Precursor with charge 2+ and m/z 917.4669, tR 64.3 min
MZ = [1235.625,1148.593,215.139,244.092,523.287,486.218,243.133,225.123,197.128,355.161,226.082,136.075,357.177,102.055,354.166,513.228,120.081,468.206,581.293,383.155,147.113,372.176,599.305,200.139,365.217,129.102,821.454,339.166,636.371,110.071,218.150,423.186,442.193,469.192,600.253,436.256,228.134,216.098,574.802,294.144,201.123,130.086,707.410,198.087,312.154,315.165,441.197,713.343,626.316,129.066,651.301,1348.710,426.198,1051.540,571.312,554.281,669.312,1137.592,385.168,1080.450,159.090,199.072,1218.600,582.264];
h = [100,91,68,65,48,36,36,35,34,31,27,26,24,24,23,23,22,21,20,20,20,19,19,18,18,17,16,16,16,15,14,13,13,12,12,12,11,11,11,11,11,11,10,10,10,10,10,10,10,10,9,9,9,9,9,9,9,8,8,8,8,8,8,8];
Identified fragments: 1235.625 y12; 1148.593 y11; 215.139 a2; 244.092 int. EN; 523.287 y5; 486.218 b4; 243.133 b2; 225.123 b2-18; 226.082 int. EN-18; 357.177 int. IEN; 102.055 a1; 354.166 b3-18; 513.228 int. PTENA; 120.081 Imm-F; 468.206 b4-18; 581.293 b5-18; 147.113 y1; 372.176 b3; 599.305 b5; 200.139 y2-18; 365.217 y3; 129.102 y1-18; 821.454 y8; 339.166 int. IEN-18; 636.371 y6; 218.150 y2; 442.193 int. PTEN; 469.192 b4-17; 436.256 y4; 228.134 int. NI; 216.098 int. EN-28; 574.802 y11^2+; 201.123 y2-17; 130.086 y1-17; 707.410 y7; 315.165 int. NIS; 626.316 int. PTENAI; 1348.710 y13; 1051.540 y10; 571.312 a5; 669.312 b6-17; 1218.600 y12-17
ID: EIENISPTENAISAFAK (prob. 0.99)
Mods: none
Calculated monoisotopic mass: 1832.9156 Da
Mass error: +2.0 ppm
Matched intensity: 78%
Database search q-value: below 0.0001
Taxon: Drosophila melanogaster
Residues the ladder does not order: E1-I2, T8-E9

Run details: Material from Drosophila melanogaster was analysed. Proteolytic enzyme: trypsin. Fragmentation was carried out by HCD, with Q Exactive as the instrument.